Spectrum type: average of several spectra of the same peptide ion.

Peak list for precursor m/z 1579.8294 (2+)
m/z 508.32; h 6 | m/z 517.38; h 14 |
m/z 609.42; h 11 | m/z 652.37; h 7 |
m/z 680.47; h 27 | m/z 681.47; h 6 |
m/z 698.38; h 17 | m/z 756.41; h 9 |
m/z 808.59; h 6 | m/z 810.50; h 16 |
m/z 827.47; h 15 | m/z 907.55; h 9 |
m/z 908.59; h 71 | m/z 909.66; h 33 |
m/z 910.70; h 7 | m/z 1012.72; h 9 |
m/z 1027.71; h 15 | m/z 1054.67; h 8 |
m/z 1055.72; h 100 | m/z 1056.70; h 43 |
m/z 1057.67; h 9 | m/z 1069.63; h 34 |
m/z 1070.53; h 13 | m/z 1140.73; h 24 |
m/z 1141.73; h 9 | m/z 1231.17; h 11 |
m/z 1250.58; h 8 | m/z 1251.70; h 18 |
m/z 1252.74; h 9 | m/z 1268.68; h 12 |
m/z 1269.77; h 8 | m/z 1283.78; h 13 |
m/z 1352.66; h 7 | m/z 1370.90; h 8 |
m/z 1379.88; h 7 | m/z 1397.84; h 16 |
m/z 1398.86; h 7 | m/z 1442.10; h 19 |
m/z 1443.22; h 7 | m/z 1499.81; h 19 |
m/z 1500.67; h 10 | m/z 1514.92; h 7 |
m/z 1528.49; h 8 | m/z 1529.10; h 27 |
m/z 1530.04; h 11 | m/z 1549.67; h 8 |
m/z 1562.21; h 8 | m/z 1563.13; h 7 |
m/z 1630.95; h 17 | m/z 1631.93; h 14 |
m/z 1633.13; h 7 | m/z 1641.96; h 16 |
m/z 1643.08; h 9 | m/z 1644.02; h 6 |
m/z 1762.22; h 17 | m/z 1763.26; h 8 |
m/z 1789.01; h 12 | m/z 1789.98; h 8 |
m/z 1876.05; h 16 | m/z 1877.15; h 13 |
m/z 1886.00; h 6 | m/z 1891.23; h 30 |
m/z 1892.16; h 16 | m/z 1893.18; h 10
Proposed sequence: (itraq8)-VLYEVFPMSFLMEQAGGQAFTGK(itraq8) - 99%
Mods: an iTRAQ 8-plex tag on the N-terminus and an iTRAQ 8-plex tag on K23; Molecular formula: C132[13C]14H224N32[15N]2O39S2; Calculated mass: 3157.6442 Da; Share of listed intensity explained: 77%; From protein: Fructose-1,6-bisphosphatase, cytosolic (CYFBP, Q9MA79); Taxon: Arabidopsis thaliana
Peak assignments:
m/z 508.32: y2
m/z 609.42: y3
m/z 756.41: y4
m/z 827.47: y5
m/z 1012.72: y7
m/z 1069.63: y8
m/z 1140.73: y9
m/z 1268.68: y10
m/z 1397.84: y11
m/z 1641.96: y13
m/z 1789.01: y14
m/z 1876.05: y15
m/z 517.38: b2
m/z 680.47: b3
m/z 908.59: b5
m/z 1055.72: b6
m/z 1283.78: b8
m/z 1370.90: b9
m/z 1630.95: b11
m/z 1891.23: b13
m/z 810.50: y5-NH3
m/z 1251.70: y10-NH3
m/z 1379.88: y11-H2O
m/z 1231.17: y20-H2O^2+
m/z 1352.66: b9-H2O
m/z 1499.81: b10-H2O
m/z 1027.71: a6
m/z 681.47: b3 13C
m/z 909.66: b5 13C
m/z 1056.70: b6 13C
m/z 1070.53: y8 13C
m/z 1141.73: y9 13C
m/z 1252.74: y10-NH3 13C
m/z 1269.77: y10 13C
m/z 1398.86: y11 13C
m/z 1500.67: b10-H2O 13C
m/z 1631.93: b11 13C
m/z 1643.08: y13 13C
m/z 1789.98: y14 13C
m/z 1877.15: y15 13C
m/z 1892.16: b13 13C

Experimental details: The origin of the sample is Arabidopsis thaliana. Acquired with CID fragmentation. Expect fragment mass errors of up to 0.5 m/z.